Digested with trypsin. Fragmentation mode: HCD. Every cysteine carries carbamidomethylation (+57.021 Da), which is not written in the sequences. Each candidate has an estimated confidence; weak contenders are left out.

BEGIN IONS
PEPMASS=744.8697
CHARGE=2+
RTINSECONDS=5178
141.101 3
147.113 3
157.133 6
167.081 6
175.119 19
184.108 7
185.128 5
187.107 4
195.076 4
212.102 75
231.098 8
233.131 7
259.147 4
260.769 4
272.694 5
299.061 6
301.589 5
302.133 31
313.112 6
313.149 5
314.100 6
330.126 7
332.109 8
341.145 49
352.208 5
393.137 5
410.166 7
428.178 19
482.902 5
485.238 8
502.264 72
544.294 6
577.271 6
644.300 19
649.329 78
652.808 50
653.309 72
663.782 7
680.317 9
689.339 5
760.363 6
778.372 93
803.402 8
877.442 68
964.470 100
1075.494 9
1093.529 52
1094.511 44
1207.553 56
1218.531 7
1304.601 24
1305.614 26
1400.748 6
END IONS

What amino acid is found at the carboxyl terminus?
Arginine (R).

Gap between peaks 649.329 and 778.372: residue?
A difference of 129.043 is observed; it matches glutamate (E), residue mass 129.043.

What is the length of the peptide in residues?
Its length is 13 residues.

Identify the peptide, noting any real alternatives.
LAPNESVEFPTER (very high)

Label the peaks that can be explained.
- 157.133: a2
- 175.119: y1
- 184.108: int. PN-CO
- 185.128: b2
- 187.107: int. SV
- 212.102: int. PN
- 231.098: int. TE
- 341.145: int. PNE
- 428.178: int. PNES
- 485.238: y4-NH3
- 502.264: y4
- 644.300: y11-NH3++
- 649.329: y5
- 652.808: y11++
- 653.309: y11++ M+1
- 760.363: y6-H2O
- 778.372: y6
- 877.442: y7
- 964.470: y8
- 1075.494: y9-H2O
- 1207.553: y10
- 1304.601: y11
- 1305.614: y11 M+1